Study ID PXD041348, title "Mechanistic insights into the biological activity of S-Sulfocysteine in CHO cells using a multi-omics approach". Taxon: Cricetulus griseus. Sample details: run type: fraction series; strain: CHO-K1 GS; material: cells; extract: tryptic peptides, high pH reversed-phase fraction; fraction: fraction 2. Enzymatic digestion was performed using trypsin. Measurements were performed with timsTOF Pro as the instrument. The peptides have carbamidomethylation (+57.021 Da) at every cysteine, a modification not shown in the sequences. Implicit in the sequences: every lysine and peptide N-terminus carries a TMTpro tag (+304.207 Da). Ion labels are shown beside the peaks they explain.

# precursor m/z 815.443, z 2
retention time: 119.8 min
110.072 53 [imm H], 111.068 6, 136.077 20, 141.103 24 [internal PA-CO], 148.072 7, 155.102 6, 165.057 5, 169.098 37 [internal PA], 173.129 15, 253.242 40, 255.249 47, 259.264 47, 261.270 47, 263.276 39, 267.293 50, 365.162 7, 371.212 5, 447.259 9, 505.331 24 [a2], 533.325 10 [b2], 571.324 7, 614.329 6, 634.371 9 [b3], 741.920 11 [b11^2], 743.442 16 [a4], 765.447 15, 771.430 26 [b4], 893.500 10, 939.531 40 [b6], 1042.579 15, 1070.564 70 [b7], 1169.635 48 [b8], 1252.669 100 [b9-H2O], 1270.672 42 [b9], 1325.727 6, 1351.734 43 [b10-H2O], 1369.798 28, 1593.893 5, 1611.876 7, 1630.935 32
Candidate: LDTHPAMVTVLE
Est. probability: 99%
Monoisotopic mass: 1628.8768 Da; Bonds covered: 8 of 11; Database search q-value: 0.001; Precursor neutral mass: 1628.871 Da; Cleavage: one end was not made by the enzyme